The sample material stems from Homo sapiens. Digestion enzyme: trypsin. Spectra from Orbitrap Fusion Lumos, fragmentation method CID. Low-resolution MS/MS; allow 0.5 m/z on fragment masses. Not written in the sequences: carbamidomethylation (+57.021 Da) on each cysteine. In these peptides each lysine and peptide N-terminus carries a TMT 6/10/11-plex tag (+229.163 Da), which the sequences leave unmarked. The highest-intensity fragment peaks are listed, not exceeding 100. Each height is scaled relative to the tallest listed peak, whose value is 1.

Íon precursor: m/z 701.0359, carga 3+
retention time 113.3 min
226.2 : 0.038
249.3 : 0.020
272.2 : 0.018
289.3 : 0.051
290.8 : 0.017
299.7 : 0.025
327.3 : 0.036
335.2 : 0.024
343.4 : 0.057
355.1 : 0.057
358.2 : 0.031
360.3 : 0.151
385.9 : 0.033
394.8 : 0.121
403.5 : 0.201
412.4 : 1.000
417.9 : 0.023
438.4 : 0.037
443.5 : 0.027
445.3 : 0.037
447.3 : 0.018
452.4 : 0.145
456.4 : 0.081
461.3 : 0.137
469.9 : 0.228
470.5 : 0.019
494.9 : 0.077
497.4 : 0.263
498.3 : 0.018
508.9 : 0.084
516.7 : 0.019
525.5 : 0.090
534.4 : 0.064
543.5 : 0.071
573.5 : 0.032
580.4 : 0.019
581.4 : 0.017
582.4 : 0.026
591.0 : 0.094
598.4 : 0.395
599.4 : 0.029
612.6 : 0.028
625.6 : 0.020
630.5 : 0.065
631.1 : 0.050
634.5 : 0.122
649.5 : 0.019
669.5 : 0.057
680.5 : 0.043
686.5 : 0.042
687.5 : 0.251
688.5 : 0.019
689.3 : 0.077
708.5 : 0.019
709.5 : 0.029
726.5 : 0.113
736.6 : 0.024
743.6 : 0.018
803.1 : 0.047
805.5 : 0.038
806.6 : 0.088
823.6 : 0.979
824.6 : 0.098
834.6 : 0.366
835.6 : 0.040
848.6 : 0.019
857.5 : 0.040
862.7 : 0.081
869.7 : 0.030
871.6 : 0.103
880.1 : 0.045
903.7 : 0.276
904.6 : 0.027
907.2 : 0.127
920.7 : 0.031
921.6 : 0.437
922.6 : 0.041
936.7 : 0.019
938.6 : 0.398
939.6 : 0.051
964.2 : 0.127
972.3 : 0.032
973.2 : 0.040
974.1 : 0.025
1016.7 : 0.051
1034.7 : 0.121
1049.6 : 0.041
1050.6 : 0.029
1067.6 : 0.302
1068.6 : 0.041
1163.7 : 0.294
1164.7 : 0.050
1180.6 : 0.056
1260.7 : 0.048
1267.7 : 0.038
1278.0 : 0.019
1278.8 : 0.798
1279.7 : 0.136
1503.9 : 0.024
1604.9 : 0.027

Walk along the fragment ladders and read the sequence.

The precursor's neutral mass is 2100.086 Da, given m/z 701.0359 and charge 3+.

The y series is read from the C-terminus and starts from water plus a proton (19.018):
y2 289.3: +270.3 = tentatively N + R, order unknown
y3 360.3: +71.0 = A
y4 497.4: +137.1 = H
y5 598.4: +101.0 = T
y6 726.5: +128.1 = Q
y8 938.6: +212.1 = tentatively D + P, or L/I + V, order unknown
y9 1067.6: +129.0 = E
y10 1180.6: +113.0 = L/I
y11 1267.7: +87.1 = S
Interval from the last y ion to the full peptide (MH+): 833.4 = a gap of unknown composition

b-ion ladder, read starting at the N-terminus, from a single proton (1.007):
b1 343.4: +342.4 = L/I with the terminal +229.16
b2 456.4: +113.0 = L/I
b3 543.5: +87.1 = S
b4 630.5: +87.0 = S
b5 687.5: +57.0 = G
b6 834.6: +147.1 = F
b7 921.6: +87.0 = S
b8 1034.7: +113.1 = L/I
b9 1163.7: +129.0 = E
b10 1278.8: +115.1 = D
b12 1503.9: +225.1 = tentatively P + Q, order unknown
b13 1604.9: +101.0 = T

Between the cleavages of b 1278.8 and y 726.5, by the precursor mass: 96.8 = P

These steps get as far as LLSSGFSLEDPQTHA{270.3}, leaving the gaps open. Read L as L or I.

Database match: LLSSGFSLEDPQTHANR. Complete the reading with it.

- NR: calculated 270.144, observed 270.3
Its calculated mass is 2100.080 Da, and the precursor gives 2100.086.

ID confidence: 99%
Annotation:
y4++ 249.3
y2 289.3
b1 343.4
y3 360.3
y7++ 412.4
b2-H2O 438.4
b2 456.4
y8++ 469.9
y4 497.4
y4 M+1 498.3
b8-H2O++ 508.9
b3-H2O or y9-H2O++ 525.5
y9++ 534.4
b3 543.5
b9-H2O++ 573.5
y10++ 591.0
y5 598.4
y5 M+1 599.4
b4-H2O 612.6
b4 630.5
y11++ 634.5
b5-H2O 669.5
b5 687.5
b5 M+1 688.5
y6-NH3 709.5
y6 726.5
y13++ 736.6
b13++ 803.1
y7-H2O 805.5
a6 or y7-NH3 806.6
y7 or y15++ 823.6
b6 834.6
b6 M+1 835.6
b14-H2O++ 862.7
y16++ 880.1
b7-H2O 903.7
b7-H2O M+1 904.6
b15++ 907.2
b7 921.6
b7 M+1 922.6
y8 938.6
y8 M+1 939.6
b16++ 964.2
b8-H2O 1016.7
b8 1034.7
y9-H2O 1049.6
y9 1067.6
y9 M+1 1068.6
b9 1163.7
b9 M+1 1164.7
y10 1180.6
b10-H2O 1260.7
y11 1267.7
b10 1278.8
b10 M+1 1279.7
b12 1503.9
b13 1604.9